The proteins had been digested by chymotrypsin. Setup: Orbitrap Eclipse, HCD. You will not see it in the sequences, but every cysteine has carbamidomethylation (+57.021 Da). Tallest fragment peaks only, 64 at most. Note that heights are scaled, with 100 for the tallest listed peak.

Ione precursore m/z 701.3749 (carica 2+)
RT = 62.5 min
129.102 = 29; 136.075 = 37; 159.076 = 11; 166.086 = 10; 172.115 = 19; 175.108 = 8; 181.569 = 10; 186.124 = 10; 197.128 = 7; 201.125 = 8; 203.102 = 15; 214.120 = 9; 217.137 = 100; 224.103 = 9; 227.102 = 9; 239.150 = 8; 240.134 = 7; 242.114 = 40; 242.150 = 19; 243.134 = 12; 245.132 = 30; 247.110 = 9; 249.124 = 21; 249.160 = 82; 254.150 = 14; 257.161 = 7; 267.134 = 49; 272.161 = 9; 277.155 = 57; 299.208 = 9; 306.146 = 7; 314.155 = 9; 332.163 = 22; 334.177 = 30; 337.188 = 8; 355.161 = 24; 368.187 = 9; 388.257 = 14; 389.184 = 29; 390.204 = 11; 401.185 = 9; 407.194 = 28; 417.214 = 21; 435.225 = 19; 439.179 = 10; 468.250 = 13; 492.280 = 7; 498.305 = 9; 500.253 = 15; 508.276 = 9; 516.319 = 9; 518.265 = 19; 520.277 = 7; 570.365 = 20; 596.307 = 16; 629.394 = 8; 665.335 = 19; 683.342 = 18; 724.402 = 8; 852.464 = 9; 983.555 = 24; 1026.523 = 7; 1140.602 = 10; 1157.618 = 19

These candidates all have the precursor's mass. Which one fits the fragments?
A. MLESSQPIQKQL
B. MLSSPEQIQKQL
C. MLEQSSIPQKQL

Candidate B.

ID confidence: very high
Ion assignments: a2 217.137, b2 245.132, int. PEQ 355.161, y8 983.555, b3 332.163, y10 1157.618, y2-H2O 242.150, int. PEQIQ 596.307, y3 388.257, int. PEQI 468.250, y2-NH3 243.134, y10-NH3 1140.602, b4-H2O 401.185, y4-H2O 498.305, y4 516.319, b3-H2O 314.155, y5 629.394, int. PEQIQK 724.402, y8++ 492.280